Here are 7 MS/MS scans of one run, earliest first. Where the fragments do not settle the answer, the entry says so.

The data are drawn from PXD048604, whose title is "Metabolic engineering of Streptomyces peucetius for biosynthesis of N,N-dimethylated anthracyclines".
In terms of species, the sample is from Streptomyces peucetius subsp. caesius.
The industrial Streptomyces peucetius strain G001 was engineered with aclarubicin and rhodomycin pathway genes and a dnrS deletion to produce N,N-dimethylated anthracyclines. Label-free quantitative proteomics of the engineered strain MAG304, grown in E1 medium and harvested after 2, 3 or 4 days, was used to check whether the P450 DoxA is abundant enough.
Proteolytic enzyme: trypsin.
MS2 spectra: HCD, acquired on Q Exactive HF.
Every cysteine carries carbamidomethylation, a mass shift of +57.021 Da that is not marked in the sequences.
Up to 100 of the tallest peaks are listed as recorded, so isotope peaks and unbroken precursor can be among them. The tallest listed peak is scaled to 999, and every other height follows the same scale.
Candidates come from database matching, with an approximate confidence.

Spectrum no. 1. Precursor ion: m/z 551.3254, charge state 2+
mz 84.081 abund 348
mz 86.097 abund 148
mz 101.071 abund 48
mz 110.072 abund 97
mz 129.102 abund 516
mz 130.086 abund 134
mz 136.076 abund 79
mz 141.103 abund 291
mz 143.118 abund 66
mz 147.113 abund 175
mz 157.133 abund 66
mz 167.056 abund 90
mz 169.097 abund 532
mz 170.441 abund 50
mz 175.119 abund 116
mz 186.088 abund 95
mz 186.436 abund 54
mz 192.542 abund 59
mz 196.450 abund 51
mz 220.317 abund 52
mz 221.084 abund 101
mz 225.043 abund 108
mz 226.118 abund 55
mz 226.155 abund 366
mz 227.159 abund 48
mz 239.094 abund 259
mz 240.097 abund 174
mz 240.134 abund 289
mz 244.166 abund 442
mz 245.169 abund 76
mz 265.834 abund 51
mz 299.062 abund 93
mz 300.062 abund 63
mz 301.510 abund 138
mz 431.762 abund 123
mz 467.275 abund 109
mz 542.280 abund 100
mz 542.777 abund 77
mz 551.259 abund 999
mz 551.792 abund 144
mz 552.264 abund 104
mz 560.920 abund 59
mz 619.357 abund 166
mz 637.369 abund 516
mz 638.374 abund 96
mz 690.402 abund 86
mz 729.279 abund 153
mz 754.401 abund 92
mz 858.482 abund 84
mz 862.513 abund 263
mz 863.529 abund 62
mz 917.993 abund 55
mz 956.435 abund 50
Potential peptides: no reliable match
Neutral mass: 1100.636 Da

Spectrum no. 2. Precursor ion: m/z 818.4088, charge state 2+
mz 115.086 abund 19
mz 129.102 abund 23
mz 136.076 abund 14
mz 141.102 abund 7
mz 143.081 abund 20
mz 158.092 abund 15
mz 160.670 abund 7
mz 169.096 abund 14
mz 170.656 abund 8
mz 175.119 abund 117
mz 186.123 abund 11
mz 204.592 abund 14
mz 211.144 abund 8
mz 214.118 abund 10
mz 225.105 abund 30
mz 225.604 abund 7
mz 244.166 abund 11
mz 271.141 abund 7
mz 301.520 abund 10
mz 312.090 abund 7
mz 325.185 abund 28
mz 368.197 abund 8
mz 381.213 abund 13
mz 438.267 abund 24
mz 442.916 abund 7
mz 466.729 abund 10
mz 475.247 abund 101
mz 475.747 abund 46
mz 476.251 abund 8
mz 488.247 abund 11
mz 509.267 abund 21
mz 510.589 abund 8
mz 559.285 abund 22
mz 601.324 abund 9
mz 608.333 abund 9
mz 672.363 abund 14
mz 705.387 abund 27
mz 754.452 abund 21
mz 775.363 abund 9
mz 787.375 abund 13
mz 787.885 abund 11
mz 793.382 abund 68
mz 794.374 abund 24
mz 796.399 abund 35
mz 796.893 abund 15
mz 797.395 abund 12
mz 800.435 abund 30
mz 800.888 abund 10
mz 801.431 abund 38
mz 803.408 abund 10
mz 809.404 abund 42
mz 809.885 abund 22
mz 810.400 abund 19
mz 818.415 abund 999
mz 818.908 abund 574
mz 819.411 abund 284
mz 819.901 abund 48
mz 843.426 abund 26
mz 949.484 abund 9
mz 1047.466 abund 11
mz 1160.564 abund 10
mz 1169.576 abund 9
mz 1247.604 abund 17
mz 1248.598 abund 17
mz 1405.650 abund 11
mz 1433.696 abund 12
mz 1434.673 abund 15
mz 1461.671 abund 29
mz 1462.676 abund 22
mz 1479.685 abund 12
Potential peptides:
1) AAAGTSLDRPGTAYER	probable, 90%
PTMs: none
Chemical formula: C68H110N22O25
Share of listed intensity explained: 22%
Bonds covered: 7 of 15
Neutral mass: 1634.803 Da
Peak annotations:
y1+ 175.12
y8++ 475.25
y7+ 793.38
y8++ M+1 475.75
precursor-H2O++ 809.40
b15+ 1461.67
b9+ 843.43
b15+ M+1 1462.68
precursor-NH3++ 809.89
b2+ 143.08
a2+ 115.09
y11-NH3+ 1247.60
y11-NH3+ M+1 1248.60
y1-NH3+ 158.09
imm Y 136.08
a15+ 1433.70
y13-NH3+ 1405.65
y9-NH3+ 1047.47
a3+ 186.12
y10-NH3+ 1160.56
b3+ 214.12
y8-NH3++ 466.73
y7-H2O+ 775.36
b13+ 1169.58
y8+ 949.48
y8++ M+2 476.25
b4+ 271.14

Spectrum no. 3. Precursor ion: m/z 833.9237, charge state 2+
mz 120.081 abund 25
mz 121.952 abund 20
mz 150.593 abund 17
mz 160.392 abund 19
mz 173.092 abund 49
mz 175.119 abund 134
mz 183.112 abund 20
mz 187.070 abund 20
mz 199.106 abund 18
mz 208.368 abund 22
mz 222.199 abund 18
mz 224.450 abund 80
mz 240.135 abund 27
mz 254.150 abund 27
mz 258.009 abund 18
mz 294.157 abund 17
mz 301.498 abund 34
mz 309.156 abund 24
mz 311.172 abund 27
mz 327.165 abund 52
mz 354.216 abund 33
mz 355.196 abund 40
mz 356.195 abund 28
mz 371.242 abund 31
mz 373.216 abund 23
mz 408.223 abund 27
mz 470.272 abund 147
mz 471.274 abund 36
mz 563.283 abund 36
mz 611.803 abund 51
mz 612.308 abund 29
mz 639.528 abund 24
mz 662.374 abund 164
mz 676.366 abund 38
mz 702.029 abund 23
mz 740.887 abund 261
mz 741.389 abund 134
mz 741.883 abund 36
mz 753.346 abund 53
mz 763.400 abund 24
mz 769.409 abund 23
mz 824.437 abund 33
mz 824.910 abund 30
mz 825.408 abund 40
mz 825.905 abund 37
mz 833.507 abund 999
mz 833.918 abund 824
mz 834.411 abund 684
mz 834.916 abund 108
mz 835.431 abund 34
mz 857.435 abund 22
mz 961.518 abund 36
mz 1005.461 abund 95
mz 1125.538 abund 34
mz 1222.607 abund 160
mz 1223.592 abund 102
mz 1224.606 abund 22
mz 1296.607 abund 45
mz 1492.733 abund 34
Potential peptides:
1) ADEAYRIGEPGHPVR	probable, 85%
PTMs: none
Chemical formula: C72H111N23O23
Share of listed intensity explained: 37%
Bonds covered: 6 of 14
Neutral mass: 1665.833 Da
Peak annotations:
precursor++ 833.92
y13++ 740.89
y6+ 662.37
y13++ M+1 741.39
y1+ 175.12
b9+ 1005.46
b12+ 1296.61
precursor-NH3++ 825.41
y12++ 676.37
precursor-NH3++ M+1 825.91
y9+ 961.52
b14+ 1492.73
y3-NH3+ 354.22
y3+ 371.24
precursor-H2O++ 824.91
b2+ 187.07

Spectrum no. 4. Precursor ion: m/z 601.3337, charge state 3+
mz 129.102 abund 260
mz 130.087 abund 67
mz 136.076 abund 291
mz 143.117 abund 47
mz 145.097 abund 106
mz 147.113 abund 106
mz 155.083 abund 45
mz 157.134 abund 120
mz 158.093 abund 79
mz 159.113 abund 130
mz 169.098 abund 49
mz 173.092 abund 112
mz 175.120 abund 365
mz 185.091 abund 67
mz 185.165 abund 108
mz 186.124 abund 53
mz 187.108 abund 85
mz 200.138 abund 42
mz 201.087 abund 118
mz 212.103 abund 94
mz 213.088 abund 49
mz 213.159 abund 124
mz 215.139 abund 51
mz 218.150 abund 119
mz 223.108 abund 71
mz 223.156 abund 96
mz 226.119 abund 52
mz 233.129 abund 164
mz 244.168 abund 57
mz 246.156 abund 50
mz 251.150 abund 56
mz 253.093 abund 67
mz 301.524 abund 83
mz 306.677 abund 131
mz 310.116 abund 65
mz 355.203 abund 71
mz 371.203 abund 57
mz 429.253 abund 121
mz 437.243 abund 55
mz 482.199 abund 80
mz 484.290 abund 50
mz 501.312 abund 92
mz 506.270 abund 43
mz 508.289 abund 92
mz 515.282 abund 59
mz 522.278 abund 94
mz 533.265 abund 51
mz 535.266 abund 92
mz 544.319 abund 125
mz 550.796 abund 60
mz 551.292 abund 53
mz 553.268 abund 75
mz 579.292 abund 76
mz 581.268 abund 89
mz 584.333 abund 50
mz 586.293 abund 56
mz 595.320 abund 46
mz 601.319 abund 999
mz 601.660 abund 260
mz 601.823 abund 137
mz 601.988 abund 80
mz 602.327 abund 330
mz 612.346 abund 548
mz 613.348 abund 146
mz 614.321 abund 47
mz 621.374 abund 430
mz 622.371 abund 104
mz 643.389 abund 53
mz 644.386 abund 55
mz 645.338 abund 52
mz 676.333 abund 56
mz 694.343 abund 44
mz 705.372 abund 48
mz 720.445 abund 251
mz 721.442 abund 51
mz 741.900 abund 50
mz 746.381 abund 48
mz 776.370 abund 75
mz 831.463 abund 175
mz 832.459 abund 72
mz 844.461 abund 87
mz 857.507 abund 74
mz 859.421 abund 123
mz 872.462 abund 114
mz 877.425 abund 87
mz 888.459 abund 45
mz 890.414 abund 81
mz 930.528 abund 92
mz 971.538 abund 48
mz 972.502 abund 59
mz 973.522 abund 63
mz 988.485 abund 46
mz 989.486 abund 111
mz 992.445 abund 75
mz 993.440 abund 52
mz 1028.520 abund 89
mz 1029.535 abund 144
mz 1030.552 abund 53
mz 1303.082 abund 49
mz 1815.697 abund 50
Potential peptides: none found
Neutral mass: 1800.979 Da

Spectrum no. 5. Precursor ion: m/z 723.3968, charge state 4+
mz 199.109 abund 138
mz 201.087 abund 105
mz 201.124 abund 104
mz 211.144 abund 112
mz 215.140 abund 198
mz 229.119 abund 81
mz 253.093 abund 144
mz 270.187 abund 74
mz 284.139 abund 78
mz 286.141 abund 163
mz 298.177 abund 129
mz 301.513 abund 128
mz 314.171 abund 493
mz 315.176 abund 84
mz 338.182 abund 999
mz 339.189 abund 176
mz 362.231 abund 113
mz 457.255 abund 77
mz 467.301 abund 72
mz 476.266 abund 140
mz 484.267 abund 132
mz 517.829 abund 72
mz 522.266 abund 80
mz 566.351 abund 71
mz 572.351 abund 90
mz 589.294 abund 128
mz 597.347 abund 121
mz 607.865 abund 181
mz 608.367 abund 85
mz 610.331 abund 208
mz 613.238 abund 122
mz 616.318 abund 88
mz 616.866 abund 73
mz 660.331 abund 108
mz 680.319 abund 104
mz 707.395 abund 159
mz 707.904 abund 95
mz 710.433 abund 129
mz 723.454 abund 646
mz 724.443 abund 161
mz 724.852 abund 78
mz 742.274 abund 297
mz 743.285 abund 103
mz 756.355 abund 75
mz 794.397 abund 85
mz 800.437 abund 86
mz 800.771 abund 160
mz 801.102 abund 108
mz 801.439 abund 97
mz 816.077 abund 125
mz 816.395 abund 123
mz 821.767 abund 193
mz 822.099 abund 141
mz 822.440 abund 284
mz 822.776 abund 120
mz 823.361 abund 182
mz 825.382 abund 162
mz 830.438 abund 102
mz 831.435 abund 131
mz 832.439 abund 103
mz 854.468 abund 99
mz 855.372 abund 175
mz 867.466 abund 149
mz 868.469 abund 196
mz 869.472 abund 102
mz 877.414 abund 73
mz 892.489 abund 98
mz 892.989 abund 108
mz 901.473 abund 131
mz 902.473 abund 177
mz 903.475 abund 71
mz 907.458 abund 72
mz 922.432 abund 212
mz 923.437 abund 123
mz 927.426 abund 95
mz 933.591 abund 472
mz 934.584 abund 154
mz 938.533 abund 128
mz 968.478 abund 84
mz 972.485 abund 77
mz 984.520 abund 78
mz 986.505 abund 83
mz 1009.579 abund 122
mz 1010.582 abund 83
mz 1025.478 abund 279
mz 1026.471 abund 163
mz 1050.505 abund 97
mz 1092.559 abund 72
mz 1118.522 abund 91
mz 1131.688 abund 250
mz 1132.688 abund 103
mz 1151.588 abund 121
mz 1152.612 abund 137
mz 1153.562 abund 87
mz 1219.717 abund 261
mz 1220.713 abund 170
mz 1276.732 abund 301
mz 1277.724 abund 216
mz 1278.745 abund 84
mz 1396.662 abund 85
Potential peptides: not identified
Neutral mass: 2889.558 Da

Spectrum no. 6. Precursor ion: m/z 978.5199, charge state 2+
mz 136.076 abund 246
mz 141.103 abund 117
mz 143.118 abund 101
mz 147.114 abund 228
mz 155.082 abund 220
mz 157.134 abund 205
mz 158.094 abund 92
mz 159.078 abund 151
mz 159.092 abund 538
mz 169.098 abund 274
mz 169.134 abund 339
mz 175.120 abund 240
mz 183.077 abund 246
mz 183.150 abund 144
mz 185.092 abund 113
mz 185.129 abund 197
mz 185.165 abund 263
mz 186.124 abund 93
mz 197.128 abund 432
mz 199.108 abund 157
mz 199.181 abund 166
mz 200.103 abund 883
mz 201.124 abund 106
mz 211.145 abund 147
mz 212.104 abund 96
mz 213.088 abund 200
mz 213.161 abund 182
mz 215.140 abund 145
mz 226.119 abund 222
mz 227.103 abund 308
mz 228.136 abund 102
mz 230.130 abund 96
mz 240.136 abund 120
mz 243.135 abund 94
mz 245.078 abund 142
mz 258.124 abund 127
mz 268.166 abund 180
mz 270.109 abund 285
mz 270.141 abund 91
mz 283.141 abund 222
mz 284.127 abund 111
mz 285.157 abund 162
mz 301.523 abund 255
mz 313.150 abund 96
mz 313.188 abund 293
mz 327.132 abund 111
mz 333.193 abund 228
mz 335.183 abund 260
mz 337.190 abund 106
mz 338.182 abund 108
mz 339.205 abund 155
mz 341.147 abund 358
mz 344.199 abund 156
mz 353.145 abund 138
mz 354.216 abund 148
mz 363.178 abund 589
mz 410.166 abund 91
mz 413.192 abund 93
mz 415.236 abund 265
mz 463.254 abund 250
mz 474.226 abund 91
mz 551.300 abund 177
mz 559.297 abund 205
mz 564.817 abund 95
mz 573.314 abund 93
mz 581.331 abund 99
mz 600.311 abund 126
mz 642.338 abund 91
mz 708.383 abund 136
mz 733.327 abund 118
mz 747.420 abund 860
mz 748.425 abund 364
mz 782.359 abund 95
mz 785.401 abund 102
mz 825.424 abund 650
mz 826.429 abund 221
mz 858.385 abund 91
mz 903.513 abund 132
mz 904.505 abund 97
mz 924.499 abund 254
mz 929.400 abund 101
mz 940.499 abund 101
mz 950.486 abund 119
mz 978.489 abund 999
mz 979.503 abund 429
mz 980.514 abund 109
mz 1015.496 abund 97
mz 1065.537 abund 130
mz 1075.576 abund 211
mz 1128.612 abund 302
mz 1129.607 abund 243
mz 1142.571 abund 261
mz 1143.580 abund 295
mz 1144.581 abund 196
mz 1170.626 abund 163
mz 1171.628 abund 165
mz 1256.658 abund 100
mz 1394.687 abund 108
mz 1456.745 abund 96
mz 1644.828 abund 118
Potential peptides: none found
Neutral mass: 1955.025 Da

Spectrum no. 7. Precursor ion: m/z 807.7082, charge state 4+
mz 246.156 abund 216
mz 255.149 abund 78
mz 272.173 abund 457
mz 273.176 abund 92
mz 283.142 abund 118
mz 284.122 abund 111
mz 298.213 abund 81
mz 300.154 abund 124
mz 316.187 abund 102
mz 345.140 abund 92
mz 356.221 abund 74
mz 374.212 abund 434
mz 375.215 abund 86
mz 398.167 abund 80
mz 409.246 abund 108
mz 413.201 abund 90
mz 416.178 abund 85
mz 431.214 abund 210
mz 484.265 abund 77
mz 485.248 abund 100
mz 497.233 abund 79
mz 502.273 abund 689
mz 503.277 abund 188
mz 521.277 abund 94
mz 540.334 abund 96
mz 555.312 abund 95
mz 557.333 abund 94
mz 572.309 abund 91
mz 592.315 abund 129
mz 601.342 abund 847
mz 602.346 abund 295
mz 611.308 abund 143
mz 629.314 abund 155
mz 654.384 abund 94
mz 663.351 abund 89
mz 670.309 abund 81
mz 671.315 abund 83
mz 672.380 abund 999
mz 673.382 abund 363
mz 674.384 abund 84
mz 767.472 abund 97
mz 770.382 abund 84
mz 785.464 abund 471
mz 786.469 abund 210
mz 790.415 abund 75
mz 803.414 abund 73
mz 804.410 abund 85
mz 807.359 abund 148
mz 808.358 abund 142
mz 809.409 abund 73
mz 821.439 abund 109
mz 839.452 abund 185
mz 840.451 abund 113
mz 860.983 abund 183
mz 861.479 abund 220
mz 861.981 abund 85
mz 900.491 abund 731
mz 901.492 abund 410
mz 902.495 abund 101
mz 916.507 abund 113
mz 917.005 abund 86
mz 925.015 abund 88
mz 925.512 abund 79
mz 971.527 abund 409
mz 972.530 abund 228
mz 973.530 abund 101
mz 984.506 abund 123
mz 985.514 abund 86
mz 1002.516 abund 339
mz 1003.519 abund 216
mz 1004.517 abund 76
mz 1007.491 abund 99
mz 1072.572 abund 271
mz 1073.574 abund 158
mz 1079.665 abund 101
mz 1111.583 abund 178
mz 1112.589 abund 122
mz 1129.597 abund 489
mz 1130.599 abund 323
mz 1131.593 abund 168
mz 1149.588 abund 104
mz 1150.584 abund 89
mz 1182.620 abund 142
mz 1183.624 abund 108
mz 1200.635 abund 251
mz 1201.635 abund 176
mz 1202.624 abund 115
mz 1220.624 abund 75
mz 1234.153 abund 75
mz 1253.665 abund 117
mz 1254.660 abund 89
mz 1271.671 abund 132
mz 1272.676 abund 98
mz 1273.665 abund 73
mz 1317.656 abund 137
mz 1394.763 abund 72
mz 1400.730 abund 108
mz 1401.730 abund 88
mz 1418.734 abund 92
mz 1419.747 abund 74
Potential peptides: no confident match
Neutral mass: 3226.804 Da
A peptide near this m/z would explain some peaks: TLTDPTPLYFAAGTADLAVQQAR/3 at m/z 807.42, with y2+ 246.16, b3+ 316.19, y3+ 374.21, b4+ 431.21, y4+ 502.27, y5+ 601.34, b6+ 629.31, y6+ 672.38, y7+ 785.46, b8+ 839.45, y8+ 900.49, y9+ 971.53, b9+ 1002.52, y10+ 1072.57, y11+ 1129.60, b10+ 1149.59, y12+ 1200.64, b11+ 1220.62, y13+ 1271.67, y14+ 1418.73